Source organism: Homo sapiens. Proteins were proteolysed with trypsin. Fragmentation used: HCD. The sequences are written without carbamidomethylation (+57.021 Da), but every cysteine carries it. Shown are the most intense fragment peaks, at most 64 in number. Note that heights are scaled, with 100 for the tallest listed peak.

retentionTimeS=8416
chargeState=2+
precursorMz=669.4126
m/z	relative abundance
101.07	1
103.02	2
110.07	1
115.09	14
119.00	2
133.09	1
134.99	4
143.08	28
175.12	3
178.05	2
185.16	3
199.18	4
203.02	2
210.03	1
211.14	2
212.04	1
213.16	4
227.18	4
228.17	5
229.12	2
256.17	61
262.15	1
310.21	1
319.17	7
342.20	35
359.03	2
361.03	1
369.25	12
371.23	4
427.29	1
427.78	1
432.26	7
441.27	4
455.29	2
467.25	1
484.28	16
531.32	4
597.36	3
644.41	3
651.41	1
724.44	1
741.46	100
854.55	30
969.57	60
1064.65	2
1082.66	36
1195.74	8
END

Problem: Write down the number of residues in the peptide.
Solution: It contains 12 residues.

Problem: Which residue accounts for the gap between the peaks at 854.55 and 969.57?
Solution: Difference 115.02, in line with aspartate (D) (residue mass 115.03).

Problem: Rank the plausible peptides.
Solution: [Carbamyl]-VILDLPLVIGSR (very high, 99%)

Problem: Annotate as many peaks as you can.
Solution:
- 741.46: y7
- 256.17: b2
- 969.57: y9
- 1082.66: y10
- 342.20: int ILD
- 854.55: y8
- 143.08: b1
- 484.28: b4
- 115.09: a1
- 369.25: b3
- 1195.74: y11
- 432.26: y4
- 319.17: y3
- 228.17: a2
- 199.18: int IL-CO
- 531.32: y5
- 213.16: int LV
- 371.23: y7^2
- 227.18: int IL
- 185.16: int LV-CO
- 644.41: y6
- 175.12: y1
- 597.36: b5
- 229.12: int LD
- 211.14: int LP
- 455.29: int ILDL
- 1064.65: y10-H2O
- 262.15: y2
- 427.78: y8^2
- 310.21: int PLV
- 724.44: y7-NH3